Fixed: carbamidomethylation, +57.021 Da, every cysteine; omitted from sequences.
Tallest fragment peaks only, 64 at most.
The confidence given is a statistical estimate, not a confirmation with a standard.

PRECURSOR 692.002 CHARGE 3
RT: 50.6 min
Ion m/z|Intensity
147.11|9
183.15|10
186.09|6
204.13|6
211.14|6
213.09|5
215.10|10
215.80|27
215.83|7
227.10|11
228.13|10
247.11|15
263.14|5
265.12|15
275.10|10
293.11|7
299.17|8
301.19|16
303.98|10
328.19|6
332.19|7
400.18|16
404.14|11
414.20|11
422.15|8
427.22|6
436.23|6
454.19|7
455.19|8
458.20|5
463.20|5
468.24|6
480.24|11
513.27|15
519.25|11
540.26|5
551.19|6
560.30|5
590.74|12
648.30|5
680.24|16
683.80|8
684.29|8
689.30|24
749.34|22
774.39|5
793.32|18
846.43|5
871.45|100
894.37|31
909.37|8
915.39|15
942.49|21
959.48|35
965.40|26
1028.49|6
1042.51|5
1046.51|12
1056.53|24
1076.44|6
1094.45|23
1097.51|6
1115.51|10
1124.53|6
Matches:
#1 HGGPGGPEPELSPITEGSEAR, 0.90
Calculated monoisotopic mass: 2072.9763 Da; Backbone bonds with an ion: 8 of 20; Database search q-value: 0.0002; Precursor neutral mass: 2072.984 Da; Stretches of unproven order: H1-G6, P7-E8, P9-E10, P13-I14, G17-R21
Fragment assignments: internal PELS at 427.22; b10^2 at 458.20; b6 at 463.20; y9^2 at 480.24; y5 at 519.25; y6 at 648.30; b8 at 689.30; y7 at 749.34; b10 at 915.39; y9 at 959.48; y10 at 1046.51; b12-H2O at 1097.51; b12 at 1115.51

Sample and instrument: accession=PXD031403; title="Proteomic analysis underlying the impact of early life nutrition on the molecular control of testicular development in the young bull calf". Organism of origin: Bos taurus. Proteins were subjected to digestion with trypsin. Instrument: Q Exactive; fragmentation: HCD.